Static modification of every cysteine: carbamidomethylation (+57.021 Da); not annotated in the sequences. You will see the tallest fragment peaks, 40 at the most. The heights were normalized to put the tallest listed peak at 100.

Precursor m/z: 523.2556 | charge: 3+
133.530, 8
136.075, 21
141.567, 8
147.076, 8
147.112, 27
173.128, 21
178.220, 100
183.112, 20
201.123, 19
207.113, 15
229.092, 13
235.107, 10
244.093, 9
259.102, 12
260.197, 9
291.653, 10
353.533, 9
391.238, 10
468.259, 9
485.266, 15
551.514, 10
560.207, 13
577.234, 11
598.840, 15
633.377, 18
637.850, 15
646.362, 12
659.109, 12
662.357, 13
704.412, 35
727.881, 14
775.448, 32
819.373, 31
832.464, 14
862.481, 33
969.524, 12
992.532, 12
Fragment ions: 147.112 y1 +K, 260.197 y2 +I, 391.238 y3 +M, 633.377 y4 +K(gg), 704.412 y5 +A, 775.448 y6 +A, 862.481 y7 +S, 235.107 b2 +FS, 577.234 b5 +NNN, 560.207 b5-NH3, 207.113 a2
Sequences that fit:
1) FSNNNESAAK(gg)MIK [firm, 99%]
Monoisotopic mass: 1566.7460 Da | Error: -0.7 ppm | Bonds covered: 9 of 12 | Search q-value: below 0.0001 | Protein's organism: Homo sapiens | Measured neutral mass: 1566.745 Da

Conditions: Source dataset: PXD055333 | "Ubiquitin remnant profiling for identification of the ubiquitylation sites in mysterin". Species of origin: Homo sapiens. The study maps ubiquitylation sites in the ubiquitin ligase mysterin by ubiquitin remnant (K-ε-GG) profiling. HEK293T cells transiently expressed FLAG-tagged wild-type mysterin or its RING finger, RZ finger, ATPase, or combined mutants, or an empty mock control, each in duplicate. Sample details: strain: HEK293T; material: cells; genotype: mysterin wild type overexpression; extract: K-ε-GG ubiquitin remnant peptide enrichment. Protein cleavage by trypsin. Instrument used: Orbitrap Fusion Lumos. Fragmentation used: HCD.